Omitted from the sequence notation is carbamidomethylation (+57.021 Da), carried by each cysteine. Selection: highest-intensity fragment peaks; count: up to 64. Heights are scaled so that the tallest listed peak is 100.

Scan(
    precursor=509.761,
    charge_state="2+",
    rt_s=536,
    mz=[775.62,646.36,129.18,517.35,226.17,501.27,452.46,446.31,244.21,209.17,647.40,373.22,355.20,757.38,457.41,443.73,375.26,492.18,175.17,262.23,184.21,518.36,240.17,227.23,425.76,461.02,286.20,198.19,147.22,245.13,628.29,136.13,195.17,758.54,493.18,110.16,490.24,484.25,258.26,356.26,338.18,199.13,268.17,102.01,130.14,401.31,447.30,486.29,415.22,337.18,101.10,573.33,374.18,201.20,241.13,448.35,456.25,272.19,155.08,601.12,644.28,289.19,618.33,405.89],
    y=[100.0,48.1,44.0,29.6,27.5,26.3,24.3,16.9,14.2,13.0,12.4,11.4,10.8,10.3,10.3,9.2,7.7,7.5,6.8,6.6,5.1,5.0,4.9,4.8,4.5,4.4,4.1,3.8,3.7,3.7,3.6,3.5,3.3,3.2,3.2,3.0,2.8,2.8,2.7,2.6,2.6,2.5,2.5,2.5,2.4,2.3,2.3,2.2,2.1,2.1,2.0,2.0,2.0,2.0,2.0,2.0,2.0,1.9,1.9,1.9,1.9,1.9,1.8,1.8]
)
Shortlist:
1. DKEEAAISR (very strong)
Mods: none; Bonds covered: 8 of 8; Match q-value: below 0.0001; Stretches of unproven order: none
Fragment annotation: y7 at 775.62 | y6 at 646.36 | y5 at 517.35 | b2-H2O at 226.17 | y8^2 at 452.46 | y4 at 446.31 | b2 at 244.21 | y6 isotope at 647.40 | b3 at 373.22 | b3-H2O at 355.20 | b7 at 757.38 | y3 at 375.26 | y1 at 175.17 | y2 at 262.23 | y5 isotope at 518.36 | y6-H2O at 628.29 | b7 isotope at 758.54 | b4-H2O at 484.25 | y4 isotope at 447.30 | b5 at 573.33 | b3 isotope at 374.18 | b6 at 644.28

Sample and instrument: The study covers Homo sapiens and Human coronavirus OC43. Enzyme used for proteolysis: trypsin. Peptides were fragmented with HCD and the spectra were recorded on Orbitrap Fusion Lumos. Fragment tolerance: 0.5 m/z.